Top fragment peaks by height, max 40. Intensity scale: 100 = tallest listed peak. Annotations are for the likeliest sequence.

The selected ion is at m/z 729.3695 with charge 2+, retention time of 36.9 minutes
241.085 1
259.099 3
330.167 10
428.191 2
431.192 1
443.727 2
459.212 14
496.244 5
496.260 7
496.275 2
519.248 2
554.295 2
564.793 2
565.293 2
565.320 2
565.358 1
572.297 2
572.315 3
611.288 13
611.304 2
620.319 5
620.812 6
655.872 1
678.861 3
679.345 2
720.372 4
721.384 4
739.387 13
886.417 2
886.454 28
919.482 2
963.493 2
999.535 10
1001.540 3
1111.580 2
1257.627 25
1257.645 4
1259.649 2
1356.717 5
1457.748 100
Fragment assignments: 496.244 y4, 611.288 y5 +D, 739.387 y6 +K, 886.454 y7 +F, 443.727 y7++, 999.535 y8 +I, 564.793 y9++ +E, 1257.627 y10 +E, 1356.717 y11 +V, 678.861 y11++, 330.167 b3 +TVE, 459.212 b4 +E, 572.297 b5 +I, 620.319 y10-H2O++, 620.812 y10-NH3++, 554.295 b5-H2O, 720.372 prec-H2O++, 1457.748 prec, 519.248 int EEIF, 565.293 y9++ iso1
First choice: TVEEIFKDYSAR, 0.99
Modifications: none | Mass error: +3.2 ppm | Intensity explained: 84% | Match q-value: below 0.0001 | Protein: PHD finger protein ALFIN-LIKE 2 (AL2, Q9SRM4) | Position in protein: 12-23 | Species: Arabidopsis thaliana

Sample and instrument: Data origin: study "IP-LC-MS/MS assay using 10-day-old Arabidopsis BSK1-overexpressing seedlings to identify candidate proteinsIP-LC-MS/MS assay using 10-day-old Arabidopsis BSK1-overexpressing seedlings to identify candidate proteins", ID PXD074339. The biological source of the sample is Arabidopsis thaliana. Protease for the digest: trypsin. Instrument: timsTOF Pro, CID.